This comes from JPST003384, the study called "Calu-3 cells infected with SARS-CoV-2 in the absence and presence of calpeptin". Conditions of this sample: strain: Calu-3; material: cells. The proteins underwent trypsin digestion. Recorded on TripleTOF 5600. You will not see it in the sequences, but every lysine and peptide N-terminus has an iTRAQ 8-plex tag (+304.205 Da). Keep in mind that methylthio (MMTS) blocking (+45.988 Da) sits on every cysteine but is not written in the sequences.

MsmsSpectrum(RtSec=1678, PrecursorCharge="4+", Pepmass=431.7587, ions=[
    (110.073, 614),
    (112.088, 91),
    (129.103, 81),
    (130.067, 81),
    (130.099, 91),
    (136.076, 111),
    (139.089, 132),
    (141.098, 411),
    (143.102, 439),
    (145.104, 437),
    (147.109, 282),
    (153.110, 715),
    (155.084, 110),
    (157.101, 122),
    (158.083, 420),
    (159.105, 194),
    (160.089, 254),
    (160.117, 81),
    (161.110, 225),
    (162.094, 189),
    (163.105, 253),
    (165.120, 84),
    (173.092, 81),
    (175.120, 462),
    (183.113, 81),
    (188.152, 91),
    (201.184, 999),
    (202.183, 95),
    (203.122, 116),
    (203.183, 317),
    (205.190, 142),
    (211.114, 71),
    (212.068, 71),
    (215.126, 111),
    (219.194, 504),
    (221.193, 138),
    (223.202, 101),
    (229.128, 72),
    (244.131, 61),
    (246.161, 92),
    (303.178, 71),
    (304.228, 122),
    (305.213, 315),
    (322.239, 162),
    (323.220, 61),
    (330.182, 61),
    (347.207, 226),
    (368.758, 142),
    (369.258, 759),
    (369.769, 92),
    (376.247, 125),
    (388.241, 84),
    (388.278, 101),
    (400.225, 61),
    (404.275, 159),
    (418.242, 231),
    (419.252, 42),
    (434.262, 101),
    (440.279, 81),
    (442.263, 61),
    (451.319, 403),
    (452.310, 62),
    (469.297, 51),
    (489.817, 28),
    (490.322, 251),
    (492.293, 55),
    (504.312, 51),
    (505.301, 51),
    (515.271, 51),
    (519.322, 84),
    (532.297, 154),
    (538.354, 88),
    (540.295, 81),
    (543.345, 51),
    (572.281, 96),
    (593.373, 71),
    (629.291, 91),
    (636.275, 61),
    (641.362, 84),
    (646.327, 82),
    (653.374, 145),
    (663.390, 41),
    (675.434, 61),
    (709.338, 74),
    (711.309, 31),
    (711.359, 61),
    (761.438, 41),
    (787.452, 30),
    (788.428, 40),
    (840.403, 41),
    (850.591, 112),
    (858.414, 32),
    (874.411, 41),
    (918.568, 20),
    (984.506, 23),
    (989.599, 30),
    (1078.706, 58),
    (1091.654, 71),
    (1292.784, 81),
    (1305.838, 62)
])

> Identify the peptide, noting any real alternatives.
KIEVNNATAR
Estimated probability: 90%
Lower-ranked matches: none found

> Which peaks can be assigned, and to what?
- 369.258: b(1)^2
- 175.120: y(1)
- 305.213: tag ion
- 490.322: b(3)^2
- 418.242: y(4)
- 347.207: y(3)
- 850.591: b(2)
- 246.161: y(2)
- 629.291: y(6)-NH3
- 112.088: immonium R-NH3
- 646.327: y(6)
- 229.128: y(2)-NH3
- 400.225: y(4)-H2O
- 330.182: y(3)-NH3
- 1078.706: b(4)

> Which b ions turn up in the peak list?
b1, b2, b3 and b4.

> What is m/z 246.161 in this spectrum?
The peak at m/z 246.161 is the ion y(2), which here means the last 2 residues (AR), charge 1+.

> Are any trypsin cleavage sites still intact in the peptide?
The chain stayed uncut after K1, which makes 1.

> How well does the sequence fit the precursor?
Expected m/z 431.7623; deviation -8.4 ppm.